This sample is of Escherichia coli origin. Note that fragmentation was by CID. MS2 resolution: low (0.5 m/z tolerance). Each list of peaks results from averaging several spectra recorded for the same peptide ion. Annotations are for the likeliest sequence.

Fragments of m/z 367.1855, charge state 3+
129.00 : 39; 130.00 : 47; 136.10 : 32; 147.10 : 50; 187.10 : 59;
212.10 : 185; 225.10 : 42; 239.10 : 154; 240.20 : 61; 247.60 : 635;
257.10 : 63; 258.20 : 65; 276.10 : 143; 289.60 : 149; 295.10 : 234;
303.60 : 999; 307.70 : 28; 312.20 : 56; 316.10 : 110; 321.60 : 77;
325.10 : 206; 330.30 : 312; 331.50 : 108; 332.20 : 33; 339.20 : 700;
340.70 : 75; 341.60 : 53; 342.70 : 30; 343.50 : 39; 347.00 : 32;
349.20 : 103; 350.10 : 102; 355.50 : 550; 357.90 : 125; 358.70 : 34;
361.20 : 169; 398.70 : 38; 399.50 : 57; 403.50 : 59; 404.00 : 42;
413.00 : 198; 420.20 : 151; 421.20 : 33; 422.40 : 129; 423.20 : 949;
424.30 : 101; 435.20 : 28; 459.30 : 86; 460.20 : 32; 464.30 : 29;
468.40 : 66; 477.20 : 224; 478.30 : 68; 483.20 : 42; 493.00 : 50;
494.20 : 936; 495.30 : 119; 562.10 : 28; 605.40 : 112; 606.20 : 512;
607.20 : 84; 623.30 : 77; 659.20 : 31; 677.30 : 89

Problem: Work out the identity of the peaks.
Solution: 136.10 = Y immonium, 147.10 = y1+, 212.10 = y3++, 239.10 = b4++ or b2-H2O+, 247.60 = y4++, 257.10 = b2+, 276.10 = y2+, 295.10 = b5-NH3++ or b5-H2O++, 303.60 = b5++, 312.20 = y5++, 330.30 = b6-H2O++, 339.20 = b6++, 340.70 = y6++, 361.20 = precursor-H2O+++, 413.00 = b7++ or y7-H2O++, 420.20 = b3+, 421.20 = b3+ isotope, 422.40 = y7++, 423.20 = y3+, 424.30 = y3+ isotope, 477.20 = b4+ or b8++, 494.20 = y4+, 495.30 = y4+ isotope, 606.20 = b5+, 607.20 = b5+ isotope, 623.30 = y5+, 677.30 = b6+

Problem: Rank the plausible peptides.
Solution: KQYGEAFEK
Reliability: 99%